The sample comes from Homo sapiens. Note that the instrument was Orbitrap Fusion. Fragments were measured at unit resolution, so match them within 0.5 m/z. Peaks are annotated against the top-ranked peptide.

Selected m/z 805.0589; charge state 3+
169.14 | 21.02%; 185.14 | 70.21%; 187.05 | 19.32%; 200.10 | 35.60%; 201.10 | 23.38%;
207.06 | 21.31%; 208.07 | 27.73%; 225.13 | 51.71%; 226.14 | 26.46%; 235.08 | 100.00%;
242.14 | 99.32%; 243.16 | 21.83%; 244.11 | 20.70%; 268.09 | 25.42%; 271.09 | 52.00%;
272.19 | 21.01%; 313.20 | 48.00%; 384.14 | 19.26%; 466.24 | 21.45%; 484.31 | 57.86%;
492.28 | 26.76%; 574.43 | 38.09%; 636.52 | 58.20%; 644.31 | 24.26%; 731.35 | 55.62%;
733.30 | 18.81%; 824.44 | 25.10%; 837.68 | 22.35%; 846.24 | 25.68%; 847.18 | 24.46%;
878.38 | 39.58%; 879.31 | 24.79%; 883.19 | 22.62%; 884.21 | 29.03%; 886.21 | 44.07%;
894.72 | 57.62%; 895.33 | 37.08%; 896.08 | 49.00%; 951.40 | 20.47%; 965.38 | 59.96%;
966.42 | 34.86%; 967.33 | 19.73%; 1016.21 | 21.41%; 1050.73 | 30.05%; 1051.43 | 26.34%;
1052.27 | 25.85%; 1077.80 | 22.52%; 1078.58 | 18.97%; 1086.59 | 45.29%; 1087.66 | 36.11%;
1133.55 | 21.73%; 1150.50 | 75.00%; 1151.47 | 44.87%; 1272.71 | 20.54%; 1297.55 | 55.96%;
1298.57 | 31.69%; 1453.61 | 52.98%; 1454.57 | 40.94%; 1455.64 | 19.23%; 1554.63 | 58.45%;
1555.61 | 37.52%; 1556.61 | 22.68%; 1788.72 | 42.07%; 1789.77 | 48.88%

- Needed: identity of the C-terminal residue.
  R, that is, arginine.

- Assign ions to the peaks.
  y1 (185.14); y4 (484.31); y5 (644.31); y6 (731.35); y7 (878.38); y8 (965.38); y10 (1150.50); y11 (1297.55); y13 (1453.61); y14 (1554.63); y15^2+ (846.24); y16 (1788.72); y16^2+ (894.72); y17^2+ (951.40); y19^2+ (1050.73); y20^2+ (1086.59); b2 (242.14); b3 (313.20); b4 (384.14); y4-18 (466.24); y10-17 (1133.55); b2-17 (225.13); y7 isotope (879.31); y8 isotope (966.42); y10 isotope (1151.47); y11 isotope (1298.57); y13 isotope (1454.57); y14 isotope (1555.61); y16 isotope (1789.77)

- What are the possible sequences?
  LQAAQLPHTGVFGQSFSC(+57.02)PSDR(+10.01)
Chance of being right: 99%

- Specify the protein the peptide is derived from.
  Macrosialin (CD68, P34810), residues 297 to 318.